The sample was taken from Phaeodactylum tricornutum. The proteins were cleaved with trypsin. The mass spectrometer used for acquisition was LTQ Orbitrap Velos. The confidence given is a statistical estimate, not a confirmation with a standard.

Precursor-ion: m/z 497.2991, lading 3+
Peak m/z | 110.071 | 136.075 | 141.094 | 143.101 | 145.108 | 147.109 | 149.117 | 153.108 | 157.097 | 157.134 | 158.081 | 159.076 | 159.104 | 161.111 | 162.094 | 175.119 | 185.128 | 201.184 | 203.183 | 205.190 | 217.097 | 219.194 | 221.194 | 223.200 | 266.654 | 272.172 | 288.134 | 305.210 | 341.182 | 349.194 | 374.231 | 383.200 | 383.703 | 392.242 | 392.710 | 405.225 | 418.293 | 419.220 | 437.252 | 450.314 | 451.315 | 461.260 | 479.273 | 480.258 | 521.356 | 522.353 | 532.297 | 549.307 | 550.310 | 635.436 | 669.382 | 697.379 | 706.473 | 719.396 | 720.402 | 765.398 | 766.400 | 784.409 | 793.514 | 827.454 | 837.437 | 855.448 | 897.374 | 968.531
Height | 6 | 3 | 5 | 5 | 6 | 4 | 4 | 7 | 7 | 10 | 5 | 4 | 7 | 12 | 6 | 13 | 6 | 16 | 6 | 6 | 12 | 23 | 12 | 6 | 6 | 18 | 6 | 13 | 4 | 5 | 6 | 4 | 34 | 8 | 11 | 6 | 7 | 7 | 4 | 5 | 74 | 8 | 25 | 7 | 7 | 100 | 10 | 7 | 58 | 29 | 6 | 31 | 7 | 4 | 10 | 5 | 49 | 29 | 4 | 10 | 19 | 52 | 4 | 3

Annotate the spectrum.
{"451.315": "y1", "522.353": "y2", "635.436": "y3", "706.473": "y4", "392.242": "b1", "479.273": "b2", "550.310": "b3", "697.379": "b4", "784.409": "b5", "855.448": "b6", "968.531": "b7", "461.260": "b2-18", "532.297": "b3-18", "766.400": "b5-18", "837.437": "b6-18", "669.382": "a4", "827.454": "a6", "157.134": "internal AL-28", "159.076": "internal SA", "185.128": "internal AL", "305.210": "tag ion"}

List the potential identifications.
[iTRAQ8plex]-SSAFSALAK[iTRAQ8plex] (0.99)

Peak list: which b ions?
b1, b2, b3, b4, b5, b6 and b7.

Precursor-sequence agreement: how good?
Theoretical m/z = 497.2993, thus error = -0.5 ppm.

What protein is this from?
MI domain-containing protein (PHATRDRAFT_47943, B7G5G1), residues 956 to 964.